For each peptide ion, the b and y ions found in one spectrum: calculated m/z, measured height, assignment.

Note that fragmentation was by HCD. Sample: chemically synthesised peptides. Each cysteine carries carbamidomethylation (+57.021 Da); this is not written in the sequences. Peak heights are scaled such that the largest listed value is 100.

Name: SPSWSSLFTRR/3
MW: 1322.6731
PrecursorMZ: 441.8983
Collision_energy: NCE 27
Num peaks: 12
175.12 4 y1
185.09 14 b2
272.12 2 b3
290.17 1 y4++
390.23 3 y6++
433.75 25 y7++
526.79 34 y8++
570.30 100 y9++
575.29 5 b10++
618.83 14 y10++
779.45 1 y6
866.48 1 y7

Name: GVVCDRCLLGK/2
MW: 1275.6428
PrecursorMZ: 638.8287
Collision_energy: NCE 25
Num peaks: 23
147.11 30 y1
157.10 19 b2
204.13 96 y2
256.17 13 b3
317.22 33 y3
416.20 2 b4
430.30 3 y4
480.72 9 b8++
511.25 25 y8++
531.22 14 b5
537.27 11 b9++
560.78 82 y9++
565.78 3 b10++
590.33 6 y5
610.32 7 y10++
687.32 3 b6
746.43 36 y6
847.35 10 b7
960.44 40 b8
1021.49 38 y8
1073.52 100 b9
1120.56 22 y9
1130.54 41 b10

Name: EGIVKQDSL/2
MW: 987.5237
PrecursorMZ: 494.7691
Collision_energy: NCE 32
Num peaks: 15
132.10 61 y1
187.07 35 b2
219.13 32 y2
300.16 21 b3
334.16 1 y3
345.20 2 y6++
401.74 1 y7++
462.22 16 y4
590.31 100 y5
655.38 4 b6
689.38 57 y6
770.40 6 b7
802.47 5 y7
857.44 8 b8
859.49 6 y8

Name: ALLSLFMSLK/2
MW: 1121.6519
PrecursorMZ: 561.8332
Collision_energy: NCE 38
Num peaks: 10
147.11 34 y1
185.13 100 b2
260.20 17 y2
298.21 12 b3
347.23 58 y3
478.27 36 y4
625.34 40 y5
738.42 25 y6
825.45 90 y7
938.54 52 y8